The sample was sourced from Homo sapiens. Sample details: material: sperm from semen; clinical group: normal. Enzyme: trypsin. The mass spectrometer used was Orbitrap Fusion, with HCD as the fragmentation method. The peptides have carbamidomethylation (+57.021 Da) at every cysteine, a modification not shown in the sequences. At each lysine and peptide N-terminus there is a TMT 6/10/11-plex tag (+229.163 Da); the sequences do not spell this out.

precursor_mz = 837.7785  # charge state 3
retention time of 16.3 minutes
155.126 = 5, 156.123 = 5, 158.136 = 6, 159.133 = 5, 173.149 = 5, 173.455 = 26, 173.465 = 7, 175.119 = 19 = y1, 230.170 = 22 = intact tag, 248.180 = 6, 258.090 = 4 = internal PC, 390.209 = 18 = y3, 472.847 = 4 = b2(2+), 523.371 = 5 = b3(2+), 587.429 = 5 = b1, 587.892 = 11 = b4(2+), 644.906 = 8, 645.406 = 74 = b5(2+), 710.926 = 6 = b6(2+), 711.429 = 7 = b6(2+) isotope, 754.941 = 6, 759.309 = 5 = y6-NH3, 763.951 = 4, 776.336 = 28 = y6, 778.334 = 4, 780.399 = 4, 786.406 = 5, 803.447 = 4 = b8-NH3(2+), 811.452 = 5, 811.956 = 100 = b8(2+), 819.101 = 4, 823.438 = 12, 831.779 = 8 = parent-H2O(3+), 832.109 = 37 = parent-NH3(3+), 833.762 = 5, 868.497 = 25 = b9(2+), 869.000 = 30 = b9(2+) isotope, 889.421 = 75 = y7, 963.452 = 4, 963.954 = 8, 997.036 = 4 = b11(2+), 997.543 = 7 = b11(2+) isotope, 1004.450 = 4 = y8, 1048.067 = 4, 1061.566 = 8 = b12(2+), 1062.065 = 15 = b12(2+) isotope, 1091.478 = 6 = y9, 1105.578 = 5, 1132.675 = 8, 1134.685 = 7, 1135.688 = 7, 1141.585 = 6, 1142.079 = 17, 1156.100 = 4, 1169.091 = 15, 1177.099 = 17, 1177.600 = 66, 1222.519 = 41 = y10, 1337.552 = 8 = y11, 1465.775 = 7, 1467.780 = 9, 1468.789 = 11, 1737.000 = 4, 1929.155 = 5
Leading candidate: KKTEDMSDLPCESQR - 0.99
Molecular formula: C96[13C]12H182N25[15N]3O35S2
Theoretical neutral mass: 2510.3077 Da
Protein match: POC1 centriolar protein homolog B (POC1B, Q8TC44)
Neutral mass: 2510.314 Da
Order not fixed by the main ion series: P10-C11, S13-Q14